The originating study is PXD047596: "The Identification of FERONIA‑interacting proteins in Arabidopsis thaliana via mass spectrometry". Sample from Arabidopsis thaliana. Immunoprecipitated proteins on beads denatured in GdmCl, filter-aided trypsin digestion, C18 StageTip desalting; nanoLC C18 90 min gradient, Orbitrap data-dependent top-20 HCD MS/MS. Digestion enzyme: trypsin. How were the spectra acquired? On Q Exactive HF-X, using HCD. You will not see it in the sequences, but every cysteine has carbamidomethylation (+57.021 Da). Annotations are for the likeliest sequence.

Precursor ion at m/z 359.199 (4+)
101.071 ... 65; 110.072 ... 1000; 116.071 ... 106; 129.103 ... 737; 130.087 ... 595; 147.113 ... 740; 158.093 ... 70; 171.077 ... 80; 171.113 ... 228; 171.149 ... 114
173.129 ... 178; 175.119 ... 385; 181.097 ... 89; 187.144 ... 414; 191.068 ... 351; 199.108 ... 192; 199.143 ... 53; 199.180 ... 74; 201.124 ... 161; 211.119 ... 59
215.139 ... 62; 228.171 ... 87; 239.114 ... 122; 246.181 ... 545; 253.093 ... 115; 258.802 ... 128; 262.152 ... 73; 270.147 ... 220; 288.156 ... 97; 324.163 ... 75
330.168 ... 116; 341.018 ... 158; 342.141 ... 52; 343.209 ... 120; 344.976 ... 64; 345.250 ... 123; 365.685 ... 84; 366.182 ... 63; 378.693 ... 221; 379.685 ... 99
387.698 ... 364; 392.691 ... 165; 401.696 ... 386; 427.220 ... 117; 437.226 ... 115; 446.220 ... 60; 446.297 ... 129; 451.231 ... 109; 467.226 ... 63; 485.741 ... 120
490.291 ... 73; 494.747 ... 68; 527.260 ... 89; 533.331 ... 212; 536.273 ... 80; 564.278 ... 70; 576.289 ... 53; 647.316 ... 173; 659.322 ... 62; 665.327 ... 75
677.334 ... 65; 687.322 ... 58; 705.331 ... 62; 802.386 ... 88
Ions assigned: 147.11 -> y1, 246.18 -> y2, 345.25 -> y3, 173.13 -> y3^2, 446.30 -> y4, 533.33 -> y5, 199.11 -> b2, 427.22 -> b4, 564.28 -> b5, 665.33 -> b6, 802.39 -> b7, 401.70 -> b7^2, 451.23 -> b8^2, 494.75 -> b9^2, 330.17 -> b9^3, 129.10 -> y1-H2O, 130.09 -> y1-NH3, 228.17 -> y2-H2O, 215.14 -> y4-NH3^2, 181.10 -> b2-H2O, 647.32 -> b6-H2O, 324.16 -> b6-H2O^2, 392.69 -> b7-H2O^2, 485.74 -> b9-H2O^2, 171.11 -> a2, 171.15 -> int. VV-CO, 199.14 -> int. VV, 201.12 -> int. TV, 211.12 -> int. HT-CO, 239.11 -> int. HT, 253.09 -> int. DH, 270.15 -> int. VST-H2O, 288.16 -> int. VST, 467.23 -> int. TLDH, 110.07 -> H immonium
ID: PTLDHTHVSTVVK (0.99)
Calculated mass: 1432.7674 Da
Bonds covered: 10 of 12
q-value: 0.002